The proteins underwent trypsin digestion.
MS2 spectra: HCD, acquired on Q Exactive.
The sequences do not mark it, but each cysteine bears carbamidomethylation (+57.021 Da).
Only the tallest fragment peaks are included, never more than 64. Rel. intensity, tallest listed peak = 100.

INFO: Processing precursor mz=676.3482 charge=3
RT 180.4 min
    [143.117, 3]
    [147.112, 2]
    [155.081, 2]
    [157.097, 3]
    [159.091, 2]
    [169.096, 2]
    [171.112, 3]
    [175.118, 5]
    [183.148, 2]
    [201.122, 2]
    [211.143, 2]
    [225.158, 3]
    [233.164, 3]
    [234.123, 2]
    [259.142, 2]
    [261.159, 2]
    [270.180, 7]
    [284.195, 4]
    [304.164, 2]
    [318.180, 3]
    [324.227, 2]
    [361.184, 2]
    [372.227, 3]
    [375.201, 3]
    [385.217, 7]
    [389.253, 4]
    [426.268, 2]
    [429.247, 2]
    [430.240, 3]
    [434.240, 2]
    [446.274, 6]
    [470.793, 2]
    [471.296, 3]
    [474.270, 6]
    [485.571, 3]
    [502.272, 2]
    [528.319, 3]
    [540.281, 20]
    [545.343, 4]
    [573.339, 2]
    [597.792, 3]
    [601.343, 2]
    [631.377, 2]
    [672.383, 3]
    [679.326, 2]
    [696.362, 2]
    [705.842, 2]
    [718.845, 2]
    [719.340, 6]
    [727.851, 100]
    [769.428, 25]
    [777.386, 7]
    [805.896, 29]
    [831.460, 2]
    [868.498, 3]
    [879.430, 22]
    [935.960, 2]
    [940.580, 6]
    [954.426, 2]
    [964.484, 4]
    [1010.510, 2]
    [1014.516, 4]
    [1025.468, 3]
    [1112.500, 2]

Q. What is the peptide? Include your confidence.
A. VGLFGVPYDGTTSFRPGTR
P(correct): 0.99
Runners-up: -

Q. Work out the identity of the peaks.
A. {"y1": 175.118, "y4": 430.240, "y10^2": 540.281, "y11^2": 597.792, "y12^2": 679.326, "y13^2": 727.851, "y14^2": 777.386, "y15^2": 805.896, "y16^2": 879.430, "y18^2": 964.484, "b2": 157.097, "b3": 270.180, "b5": 474.270, "b6": 573.339, "y2-NH3": 259.142, "y13-H2O^2": 718.845, "y13-NH3^2": 719.340, "a5": 446.274, "a6": 545.343, "internal GL-CO": 143.117, "internal PG": 155.081, "internal GL": 171.112, "internal LF-CO": 233.164, "internal LF": 261.159, "internal FGV": 304.164, "internal GLF": 318.180, "internal GLFG": 375.201}

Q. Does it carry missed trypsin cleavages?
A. No missed cleavages.

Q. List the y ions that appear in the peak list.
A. y1, y4, y10, y11, y12, y13, y14, y15, y16 and y18.

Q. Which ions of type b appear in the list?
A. b2, b3, b5 and b6.

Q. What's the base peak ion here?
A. The peak at m/z 727.851 is y13^2: the last 13 residues (PYDGTTSFRPGTR), charge 2+.